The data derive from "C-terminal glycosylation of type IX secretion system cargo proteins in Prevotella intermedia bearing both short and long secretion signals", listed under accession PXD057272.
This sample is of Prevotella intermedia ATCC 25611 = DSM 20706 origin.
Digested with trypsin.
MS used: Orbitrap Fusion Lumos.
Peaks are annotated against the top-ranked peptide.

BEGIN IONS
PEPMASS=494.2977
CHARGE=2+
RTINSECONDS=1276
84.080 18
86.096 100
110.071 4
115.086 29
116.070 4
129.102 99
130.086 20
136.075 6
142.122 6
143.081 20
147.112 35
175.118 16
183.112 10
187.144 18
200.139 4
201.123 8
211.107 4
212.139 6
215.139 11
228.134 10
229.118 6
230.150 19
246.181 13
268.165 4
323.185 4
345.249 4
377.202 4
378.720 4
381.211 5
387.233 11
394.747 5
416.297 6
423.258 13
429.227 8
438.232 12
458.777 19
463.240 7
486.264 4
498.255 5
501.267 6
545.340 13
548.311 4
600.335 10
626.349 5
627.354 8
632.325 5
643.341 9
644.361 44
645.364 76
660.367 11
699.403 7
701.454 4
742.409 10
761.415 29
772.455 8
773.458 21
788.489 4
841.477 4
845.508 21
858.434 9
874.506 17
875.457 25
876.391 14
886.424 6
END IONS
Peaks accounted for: 147.112 (y1), 246.181 (y2), 345.249 (y3), 701.454 (y6), 788.489 (y7), 394.747 (y7^2), 845.508 (y8), 423.258 (y8^2), 458.777 (y9^2), 143.081 (b2), 643.341 (b7), 742.409 (b8), 841.477 (b9), 129.102 (y1-H2O), 130.086 (y1-NH3), 115.086 (a2), 84.080 (imm. K-NH3), 86.096 (imm. L/I)
Rank 1: AAGSDKLVVK 0.90
PTMs: none | Calculated monoisotopic mass: 986.5760 Da | Intensity explained: 45% | Backbone bonds with an ion: 7 of 9 | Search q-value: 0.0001 | Observed mass: 986.581 Da | Order not fixed by the main ion series: D5-L7